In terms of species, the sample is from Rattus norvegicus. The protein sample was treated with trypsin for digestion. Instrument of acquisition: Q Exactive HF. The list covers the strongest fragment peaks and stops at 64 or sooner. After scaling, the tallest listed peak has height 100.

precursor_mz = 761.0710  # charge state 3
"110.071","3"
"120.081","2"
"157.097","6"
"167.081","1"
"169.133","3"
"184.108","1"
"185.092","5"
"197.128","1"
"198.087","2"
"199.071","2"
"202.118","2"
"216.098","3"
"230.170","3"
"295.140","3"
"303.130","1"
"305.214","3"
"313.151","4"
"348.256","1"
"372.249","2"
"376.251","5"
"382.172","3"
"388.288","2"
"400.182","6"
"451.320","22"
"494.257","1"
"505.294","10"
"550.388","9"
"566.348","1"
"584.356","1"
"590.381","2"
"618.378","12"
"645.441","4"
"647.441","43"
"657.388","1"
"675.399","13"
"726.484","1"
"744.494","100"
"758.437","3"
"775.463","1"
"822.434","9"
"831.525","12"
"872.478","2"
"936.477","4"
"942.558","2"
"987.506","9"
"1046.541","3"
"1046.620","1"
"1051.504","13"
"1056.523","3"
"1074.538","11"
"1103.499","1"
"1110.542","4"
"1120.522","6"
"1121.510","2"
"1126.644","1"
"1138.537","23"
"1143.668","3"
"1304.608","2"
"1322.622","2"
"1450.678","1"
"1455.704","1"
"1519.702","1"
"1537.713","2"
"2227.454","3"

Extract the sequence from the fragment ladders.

Precursor neutral mass is 2280.191 Da (m/z 761.0710, charge state 3+).

The y ladder begins at 19.018 (water plus a proton) and is read from the C-terminus:
y1 451.320: +432.302 = K(+304.21)
y2 550.388: +99.068 = V
y3 647.441: +97.053 = P
y4 744.494: +97.053 = P
y5 831.525: +87.031 = S
y7 1046.620: +215.095 = perhaps N + T, or Q + S (order unknown)
y8 1143.668: +97.048 = P
MH+ minus the last y ion: 1137.53 = residues not identified by this step

Start at 1.007 (a proton) and follow the b series from the N-terminus:
b1 376.251: +375.244 = A with the terminal +304.21
b2 505.294: +129.043 = E
b3 618.378: +113.084 = L/I
b4 675.399: +57.021 = G
b5 822.434: +147.035 = M(+15.99)
b6 936.477: +114.043 = N
b7 1051.504: +115.027 = D
b8 1138.537: +87.033 = S
b10 1322.622: +184.085 = perhaps P + S (order unknown)
b11 1450.678: +128.056 = Q
b12 1537.713: +87.035 = S

Across the two ladders, b 1322.622 to the complement of y 1046.620: 87.04 = S

Spectrum assigned to [+304.2071]-AELGM[+15.9949]NDSPSQSPPVK[+304.2071] (calc. 2280.192 Da). Telling L from I takes more than these masses.

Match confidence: 0.99
Interpreted peaks: y1 (451.320); y2 (550.388); y3 (647.441); y4 (744.494); y5 (831.525); y7 (1046.620); y8 (1143.668); b1 (376.251); b2 (505.294); b3 (618.378); b4 (675.399); b5 (822.434); b6 (936.477); b7 (1051.504); b8 (1138.537); b10 (1322.622); b11 (1450.678); b12 (1537.713); y4-H2O (726.484); y6-NH3 (942.558); y8-NH3 (1126.644); b4-H2O (657.388); b5-CH4SO (758.437); b6-CH4SO (872.478); b7-CH4SO (987.506); b8-CH4SO (1074.538); b8-H2O (1120.522); b8-NH3 (1121.510); b10-H2O (1304.608); b12-H2O (1519.702); a1 (348.256); a3 (590.381); a8 (1110.542); int SP-CO (157.097); int SP-H2O (167.081); int PV-CO (169.133); int SP (185.092); int PV (197.128); int SQ-H2O (198.087); int SQ (216.098); int PSQ-H2O (295.140); int SQS (303.130); int PSQ (313.151); int SPSQ (400.182); whole tag (305.214)